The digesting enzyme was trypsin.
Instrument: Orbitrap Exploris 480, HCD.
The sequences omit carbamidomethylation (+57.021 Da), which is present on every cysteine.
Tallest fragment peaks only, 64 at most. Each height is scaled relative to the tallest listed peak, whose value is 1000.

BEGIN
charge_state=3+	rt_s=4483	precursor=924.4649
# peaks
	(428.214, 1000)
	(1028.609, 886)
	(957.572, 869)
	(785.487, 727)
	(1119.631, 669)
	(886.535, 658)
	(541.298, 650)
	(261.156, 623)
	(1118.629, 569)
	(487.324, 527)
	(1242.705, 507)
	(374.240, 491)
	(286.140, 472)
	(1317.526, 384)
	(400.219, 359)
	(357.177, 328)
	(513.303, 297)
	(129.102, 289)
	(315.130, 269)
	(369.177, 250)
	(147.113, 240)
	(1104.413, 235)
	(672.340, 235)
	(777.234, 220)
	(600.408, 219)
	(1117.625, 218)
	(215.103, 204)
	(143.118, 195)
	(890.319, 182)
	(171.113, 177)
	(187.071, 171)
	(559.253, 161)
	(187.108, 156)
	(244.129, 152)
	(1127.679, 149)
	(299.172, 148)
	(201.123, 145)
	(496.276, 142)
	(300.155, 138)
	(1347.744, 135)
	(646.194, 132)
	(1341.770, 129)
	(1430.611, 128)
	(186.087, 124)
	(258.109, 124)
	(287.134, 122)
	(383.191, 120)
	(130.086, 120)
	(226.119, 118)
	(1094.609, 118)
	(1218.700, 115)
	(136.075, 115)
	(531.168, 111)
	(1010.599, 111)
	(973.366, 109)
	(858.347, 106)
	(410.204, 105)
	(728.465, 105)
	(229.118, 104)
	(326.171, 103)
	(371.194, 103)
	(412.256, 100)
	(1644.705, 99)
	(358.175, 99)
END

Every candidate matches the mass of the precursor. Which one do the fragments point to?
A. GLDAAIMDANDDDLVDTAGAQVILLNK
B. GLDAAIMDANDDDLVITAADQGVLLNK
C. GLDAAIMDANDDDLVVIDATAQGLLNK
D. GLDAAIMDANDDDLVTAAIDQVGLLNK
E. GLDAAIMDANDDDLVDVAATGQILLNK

E

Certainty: high, 99%
Matched peaks:
y(1)-H2O 129.102
y(1)-NH3 130.086
a(2) 143.118
y(1) 147.113
b(2) 171.113
internal AN 186.087
internal DA 187.071
internal VD-CO 187.108
internal LD-CO 201.123
internal VD 215.103
internal LD 229.118
y(2)-NH3 244.129
internal DAA 258.109
y(2) 261.156
b(3) 286.140
internal TGQ 287.134
internal GQI 299.172
internal LDA 300.155
b(4) 357.177
internal LDAA 371.194
y(3) 374.240
a(5) 400.219
b(5)-H2O 410.204
internal GQIL 412.256
b(5) 428.214
y(4) 487.324
a(6) 513.303
b(6) 541.298
y(5) 600.408
b(7) 672.340
y(6) 728.465
y(7) 785.487
y(8) 886.535
y(9) 957.572
y(10)-H2O 1010.599
y(10) 1028.609
y(11) 1127.679
y(12) 1242.705
b(13) 1317.526
y(13) 1341.770
b(14) 1430.611
b(16) 1644.705